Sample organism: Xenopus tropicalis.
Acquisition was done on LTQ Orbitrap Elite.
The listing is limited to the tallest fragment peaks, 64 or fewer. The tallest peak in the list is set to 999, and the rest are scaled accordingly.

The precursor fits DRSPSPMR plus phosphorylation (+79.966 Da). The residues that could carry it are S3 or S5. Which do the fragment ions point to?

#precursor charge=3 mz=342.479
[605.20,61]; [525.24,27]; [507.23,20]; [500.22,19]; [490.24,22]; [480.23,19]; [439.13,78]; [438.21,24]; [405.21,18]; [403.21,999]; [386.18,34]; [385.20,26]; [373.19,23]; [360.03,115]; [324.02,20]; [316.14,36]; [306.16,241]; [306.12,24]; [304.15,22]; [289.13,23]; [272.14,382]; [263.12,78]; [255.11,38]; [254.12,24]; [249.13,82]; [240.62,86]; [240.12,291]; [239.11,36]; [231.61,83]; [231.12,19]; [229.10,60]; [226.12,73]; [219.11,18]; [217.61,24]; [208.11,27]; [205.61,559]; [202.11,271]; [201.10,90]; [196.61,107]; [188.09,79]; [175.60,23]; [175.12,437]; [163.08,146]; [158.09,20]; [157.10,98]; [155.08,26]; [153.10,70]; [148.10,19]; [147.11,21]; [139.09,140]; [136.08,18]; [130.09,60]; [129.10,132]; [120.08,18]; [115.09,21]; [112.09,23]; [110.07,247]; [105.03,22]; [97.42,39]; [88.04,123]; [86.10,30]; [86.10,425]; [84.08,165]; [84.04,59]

A fit to b3 at 439.13 and y4 at 490.24 is obtained with S3 and not with S5. The modification resides on S3; written in full, DRS[Phospho]PSPMR.

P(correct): 98%
Assignments: a1 at 88.04, imm. R-NH3 at 112.09, y1-NH3 at 158.09, y1 at 175.12, internal PM-CO at 201.10, y3²⁺ at 202.11, internal PM at 229.10, b2-H2O at 254.12, b2-NH3 at 255.11, b5-H3PO4²⁺ at 263.12, b2 at 272.14, y2-NH3 at 289.13, y2 at 306.16, y3-H2O at 385.20, y3-NH3 at 386.18, y3 at 403.21, b4-H3PO4 at 438.21, b3 at 439.13, y4 at 490.24, b5-H3PO4 at 525.24, b5-H2O at 605.20